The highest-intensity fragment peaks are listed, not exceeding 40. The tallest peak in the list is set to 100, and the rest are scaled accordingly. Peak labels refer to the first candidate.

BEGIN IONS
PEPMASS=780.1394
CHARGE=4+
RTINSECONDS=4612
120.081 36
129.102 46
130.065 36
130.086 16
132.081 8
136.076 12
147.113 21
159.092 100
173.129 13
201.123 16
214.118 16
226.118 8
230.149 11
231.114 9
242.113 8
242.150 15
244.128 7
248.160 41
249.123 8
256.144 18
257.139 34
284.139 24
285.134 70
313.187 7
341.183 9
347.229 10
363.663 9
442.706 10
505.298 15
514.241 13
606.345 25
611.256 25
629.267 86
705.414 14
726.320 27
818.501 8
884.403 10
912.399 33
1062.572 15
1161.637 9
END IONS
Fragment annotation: y1 147.11, y2 248.16, y3 347.23, y5 505.30, y6 606.35, y7 705.41, y8 818.50, y10 1062.57, y11 1161.64, b2 285.13, b4 514.24, b5 629.27, b6 726.32, b6++ 363.66, b7 912.40, y1-H2O 129.10, y1-NH3 130.09, y2-H2O 230.15, b5-H2O 611.26, a2 257.14, a7 884.40, internal-VT-CO 173.13, internal-VT 201.12, internal-FT-H2O 231.11, internal-LQ 242.15, internal-DK 244.13, internal-FT 249.12, internal-PW-CO 256.14, internal-PW 284.14, Imm-F 120.08, Imm-W 159.09
Best hit: HFTQDPWLQFEDKFHVEDIVTGTVTK 99%
Elemental formula: C144H209N35O43
Share of listed intensity explained: 87%
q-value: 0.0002
Protein: Cytidylate kinase (cmk, Q73KY7)
Protein positions: 512-537
Protein's organism: Treponema denticola
Order not fixed by the main ion series: H1-F2, T3-Q4, L8-H15, E17-D18, G22-T23

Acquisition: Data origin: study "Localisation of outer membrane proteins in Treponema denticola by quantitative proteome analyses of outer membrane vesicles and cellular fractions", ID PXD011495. Derived from Treponema denticola ATCC 35405. Sample conditions: strain: ATCC 35405. Protease for the digest: trypsin. Measured on Q Exactive.